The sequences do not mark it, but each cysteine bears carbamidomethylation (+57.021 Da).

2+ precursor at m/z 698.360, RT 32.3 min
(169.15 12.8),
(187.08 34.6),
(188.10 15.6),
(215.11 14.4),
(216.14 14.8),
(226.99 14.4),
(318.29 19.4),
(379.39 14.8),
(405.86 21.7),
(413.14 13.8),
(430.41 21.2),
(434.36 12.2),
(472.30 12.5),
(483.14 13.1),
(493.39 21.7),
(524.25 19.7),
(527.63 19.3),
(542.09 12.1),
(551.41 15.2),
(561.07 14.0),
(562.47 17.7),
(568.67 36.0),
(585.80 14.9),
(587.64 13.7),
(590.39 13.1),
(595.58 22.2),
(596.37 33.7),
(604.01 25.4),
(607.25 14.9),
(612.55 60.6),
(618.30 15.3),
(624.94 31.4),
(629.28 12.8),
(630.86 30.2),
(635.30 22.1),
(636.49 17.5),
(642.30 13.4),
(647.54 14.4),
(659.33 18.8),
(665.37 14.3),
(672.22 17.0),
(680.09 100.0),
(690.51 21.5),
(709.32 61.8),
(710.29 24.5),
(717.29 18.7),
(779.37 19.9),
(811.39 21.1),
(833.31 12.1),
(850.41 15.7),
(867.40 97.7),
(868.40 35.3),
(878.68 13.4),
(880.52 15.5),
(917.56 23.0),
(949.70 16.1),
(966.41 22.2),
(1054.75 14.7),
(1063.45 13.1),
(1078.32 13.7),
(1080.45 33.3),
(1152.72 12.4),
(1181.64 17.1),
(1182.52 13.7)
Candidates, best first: {"TLTNVGTPNSTYK": "99%"}
Chemical formula: C60H98N16O22
Intensity explained: 37%
Cleavages seen: 7 of 12
Stretches of unproven order: T1-L2, N9-K13
Identified fragments: 187.08: a2, 215.11: b2, 405.86: y7 2+, 413.14: b4-NH3, 430.41: b4, 434.36: y8 2+, 612.55: y5, 709.32: y6, 710.29: y6 13C, 850.41: y8-NH3, 867.40: y8, 868.40: y8 13C, 880.52: b9-H2O, 966.41: y9, 1063.45: y10-NH3, 1080.45: y10, 1181.64: y11, 1182.52: y11 13C

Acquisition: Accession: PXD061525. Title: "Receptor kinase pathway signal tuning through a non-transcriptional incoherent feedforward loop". Sample: Arabidopsis thaliana. The sample: treatment: CLE45 peptide; material: roots; dose: 20 nM; time: 3 h treatment; extract: anti-GFP immunoprecipitate, gel lane 15-250 kDa. Proteolysis was carried out with trypsin. MS used: Orbitrap Fusion. Fragment m/z values are accurate only to about 0.5.